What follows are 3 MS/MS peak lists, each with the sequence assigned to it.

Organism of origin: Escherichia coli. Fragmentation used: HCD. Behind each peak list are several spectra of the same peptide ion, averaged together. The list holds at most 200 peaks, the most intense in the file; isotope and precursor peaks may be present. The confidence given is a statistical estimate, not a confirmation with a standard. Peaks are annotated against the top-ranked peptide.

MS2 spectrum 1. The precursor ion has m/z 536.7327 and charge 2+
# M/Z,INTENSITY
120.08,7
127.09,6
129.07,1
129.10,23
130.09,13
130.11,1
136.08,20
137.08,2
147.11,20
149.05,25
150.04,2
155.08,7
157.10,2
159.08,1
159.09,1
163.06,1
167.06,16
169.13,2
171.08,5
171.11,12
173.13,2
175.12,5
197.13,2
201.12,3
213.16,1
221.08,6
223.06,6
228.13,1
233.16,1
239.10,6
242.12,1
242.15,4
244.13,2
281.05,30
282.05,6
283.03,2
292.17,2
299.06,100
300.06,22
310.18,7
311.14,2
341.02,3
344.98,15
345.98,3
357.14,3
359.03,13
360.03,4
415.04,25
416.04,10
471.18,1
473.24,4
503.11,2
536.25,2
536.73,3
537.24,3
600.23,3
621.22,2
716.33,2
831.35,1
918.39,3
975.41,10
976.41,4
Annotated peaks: [(127.09, "a2+"), (129.10, "y1-H2O+"), (130.09, "y1-NH3+"), (130.11, "y1-H2O+ M+1"), (136.08, "imm Y"), (137.08, "imm Y M+1"), (147.11, "y1+"), (155.08, "b2+"), (242.12, "b3+"), (292.17, "y2-H2O+"), (310.18, "y2+"), (357.14, "b4+"), (471.18, "b5+"), (473.24, "y3+"), (536.73, "parent++"), (537.24, "parent++ M+1"), (600.23, "b6+"), (716.33, "y5+"), (831.35, "y6+"), (918.39, "y7+"), (975.41, "y8+"), (976.41, "y8+ M+1")]
Best match: PGSDNEYYK
Match confidence: 0.99
Matched intensity: 28%
Backbone bonds with an ion: 8 of 8

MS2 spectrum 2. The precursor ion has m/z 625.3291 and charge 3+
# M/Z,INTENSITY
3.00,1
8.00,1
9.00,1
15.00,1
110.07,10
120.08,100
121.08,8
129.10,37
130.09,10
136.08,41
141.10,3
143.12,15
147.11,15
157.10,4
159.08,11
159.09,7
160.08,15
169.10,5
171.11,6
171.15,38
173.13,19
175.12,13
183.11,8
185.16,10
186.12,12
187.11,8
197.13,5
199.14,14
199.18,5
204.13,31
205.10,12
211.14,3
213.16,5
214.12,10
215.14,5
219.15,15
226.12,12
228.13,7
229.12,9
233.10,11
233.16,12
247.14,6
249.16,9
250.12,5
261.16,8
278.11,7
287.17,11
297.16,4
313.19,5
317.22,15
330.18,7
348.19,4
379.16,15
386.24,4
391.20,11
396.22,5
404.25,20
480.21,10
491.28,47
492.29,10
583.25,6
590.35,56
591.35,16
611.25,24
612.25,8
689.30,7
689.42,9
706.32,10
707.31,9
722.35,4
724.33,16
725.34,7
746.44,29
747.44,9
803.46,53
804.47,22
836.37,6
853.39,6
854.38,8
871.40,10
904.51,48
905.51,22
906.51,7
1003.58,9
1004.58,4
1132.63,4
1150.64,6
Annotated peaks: [(120.08, "imm F"), (121.08, "imm F M+1"), (129.10, "y1-H2O+"), (130.09, "y1-NH3+"), (136.08, "imm Y"), (143.12, "int. LG-CO"), (147.11, "y1+"), (157.10, "int. GV"), (159.08, "int. TG"), (171.11, "int. LG"), (171.15, "int. VV-CO"), (186.12, "y2-H2O+"), (187.11, "y2-NH3+"), (199.14, "int. VV"), (204.13, "y2+"), (205.10, "a2+"), (214.12, "int. GGV"), (219.15, "int. FV-CO"), (233.10, "b2+"), (233.16, "int. IF-CO"), (247.14, "int. FV"), (250.12, "int. NY-CO"), (261.16, "int. IF"), (278.11, "int. NY"), (313.19, "int. GGVV"), (317.22, "y3+"), (330.18, "int. FVT-H2O"), (348.19, "int. FVT"), (379.16, "int. TNY"), (386.24, "y4-H2O+"), (391.20, "int. NYI"), (404.25, "y4+"), (480.21, "int. TTNY"), (491.28, "y5+"), (492.29, "y5+ M+1"), (583.25, "a5+"), (590.35, "y6+"), (591.35, "y6+ M+1"), (611.25, "b5+"), (612.25, "b5+ M+1"), (689.42, "y7+"), (706.32, "b6-H2O+"), (707.31, "b6-NH3+"), (724.33, "b6+"), (725.34, "b6+ M+1"), (746.44, "y8+"), (747.44, "y8+ M+1"), (803.46, "y9+"), (804.47, "y9+ M+1"), (853.39, "b7-H2O+"), (854.38, "b7-NH3+"), (871.40, "b7+"), (904.51, "y10+"), (905.51, "y10+ M+1"), (906.51, "y10+ M+2"), (1003.58, "y11+"), (1004.58, "y11+ M+1"), (1132.63, "y12-H2O+"), (1150.64, "y12+")]
Best match: MTTNYIFVTGGVVSSLGK
Match confidence: 0.99
Matched intensity: 84%
Backbone bonds with an ion: 14 of 17

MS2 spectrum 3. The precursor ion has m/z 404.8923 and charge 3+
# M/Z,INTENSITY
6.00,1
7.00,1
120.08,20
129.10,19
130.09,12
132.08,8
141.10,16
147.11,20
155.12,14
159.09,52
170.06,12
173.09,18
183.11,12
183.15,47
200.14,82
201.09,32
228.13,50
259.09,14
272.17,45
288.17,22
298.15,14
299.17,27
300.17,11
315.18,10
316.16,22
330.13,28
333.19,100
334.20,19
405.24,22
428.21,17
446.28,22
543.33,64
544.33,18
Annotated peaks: [(129.10, "y1-H2O+"), (130.09, "y1-NH3+"), (147.11, "y1+"), (159.09, "imm W"), (173.09, "int. AE-CO"), (200.14, "a2+"), (201.09, "int. AE"), (228.13, "b2+"), (259.09, "int. EE"), (272.17, "y4++"), (299.17, "b3+"), (300.17, "int. IW"), (315.18, "y2-H2O+"), (316.16, "y2-NH3+"), (330.13, "int. AEE"), (333.19, "y2+"), (334.20, "y2+ M+1"), (428.21, "b4+"), (446.28, "y3+"), (543.33, "y4+"), (544.33, "y4+ M+1")]
Best match: NIAEEIPIWK
Match confidence: 0.99
Matched intensity: 79%
Backbone bonds with an ion: 7 of 9